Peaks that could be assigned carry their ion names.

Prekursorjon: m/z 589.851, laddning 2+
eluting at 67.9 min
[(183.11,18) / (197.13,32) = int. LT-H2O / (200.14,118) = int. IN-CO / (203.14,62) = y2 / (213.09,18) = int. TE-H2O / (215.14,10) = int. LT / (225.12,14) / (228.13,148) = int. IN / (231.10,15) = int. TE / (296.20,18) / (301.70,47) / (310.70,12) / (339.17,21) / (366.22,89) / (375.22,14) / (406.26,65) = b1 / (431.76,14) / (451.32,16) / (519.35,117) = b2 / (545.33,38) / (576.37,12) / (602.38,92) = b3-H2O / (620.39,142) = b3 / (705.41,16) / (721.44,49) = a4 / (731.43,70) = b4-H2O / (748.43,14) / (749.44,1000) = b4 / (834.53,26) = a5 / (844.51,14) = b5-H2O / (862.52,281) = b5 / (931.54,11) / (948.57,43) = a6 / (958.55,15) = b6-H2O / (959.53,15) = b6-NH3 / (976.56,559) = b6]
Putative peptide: [+304.2071]-TLTEINIA [0.99]
Chemical formula: C46[13C]7H92N10[15N]2O17
Monoisotopic mass: 1177.6879 Da
Intensity explained: 89%
Backbone bonds with an ion: 6 of 7
Order not shown by the fragments: I7-A8

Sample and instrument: Organism of origin: Mus musculus. The sample: extract: streptavidin-enriched biotinylated proteins; fraction: fraction 4. Proteins were subjected to digestion with trypsin. Fragmentation type: HCD.